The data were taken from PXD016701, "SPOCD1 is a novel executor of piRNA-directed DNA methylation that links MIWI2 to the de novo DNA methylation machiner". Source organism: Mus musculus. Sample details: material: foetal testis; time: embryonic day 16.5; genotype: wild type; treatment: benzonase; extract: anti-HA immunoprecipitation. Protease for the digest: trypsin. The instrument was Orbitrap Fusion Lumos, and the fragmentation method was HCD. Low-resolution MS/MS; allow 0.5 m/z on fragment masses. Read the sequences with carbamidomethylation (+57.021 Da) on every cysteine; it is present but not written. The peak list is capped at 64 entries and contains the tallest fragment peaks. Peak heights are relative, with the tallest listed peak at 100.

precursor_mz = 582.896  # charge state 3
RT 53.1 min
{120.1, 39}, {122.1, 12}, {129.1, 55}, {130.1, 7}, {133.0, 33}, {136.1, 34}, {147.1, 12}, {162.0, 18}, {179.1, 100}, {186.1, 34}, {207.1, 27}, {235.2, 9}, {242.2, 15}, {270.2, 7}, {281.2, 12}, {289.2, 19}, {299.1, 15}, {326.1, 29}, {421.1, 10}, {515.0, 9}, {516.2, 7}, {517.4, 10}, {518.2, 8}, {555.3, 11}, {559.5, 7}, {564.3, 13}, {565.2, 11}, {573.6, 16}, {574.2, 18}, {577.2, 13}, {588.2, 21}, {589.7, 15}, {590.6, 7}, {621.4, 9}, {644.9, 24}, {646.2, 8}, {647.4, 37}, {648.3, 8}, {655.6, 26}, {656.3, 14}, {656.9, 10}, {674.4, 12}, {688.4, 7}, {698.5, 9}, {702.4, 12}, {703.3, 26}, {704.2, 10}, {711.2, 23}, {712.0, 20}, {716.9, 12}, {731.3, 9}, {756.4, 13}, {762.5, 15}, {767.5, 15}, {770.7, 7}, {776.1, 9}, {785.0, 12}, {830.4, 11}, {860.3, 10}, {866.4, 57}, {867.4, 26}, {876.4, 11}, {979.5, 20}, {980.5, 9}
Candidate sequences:
#1 LKGMKDDDCDDQFC | probable, 90%
PTMs: only the fixed ones
Chemical formula: C69H107N19O28S3
Calculated mass: 1745.6695 Da
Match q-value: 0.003
Species: Mus musculus
Precursor neutral mass: 1745.666 Da
What each peak is: 179.1 -> y1, 326.1 -> y2, 242.2 -> b2, 299.1 -> b3, 589.7 -> b10^2+, 647.4 -> b11^2+, 711.2 -> b12^2+, 785.0 -> b13^2+, 281.2 -> b3-H2O, 656.3 -> b6-NH3, 702.4 -> b12-H2O^2+, 577.2 -> precursor-H2O^3+, 120.1 -> imm. F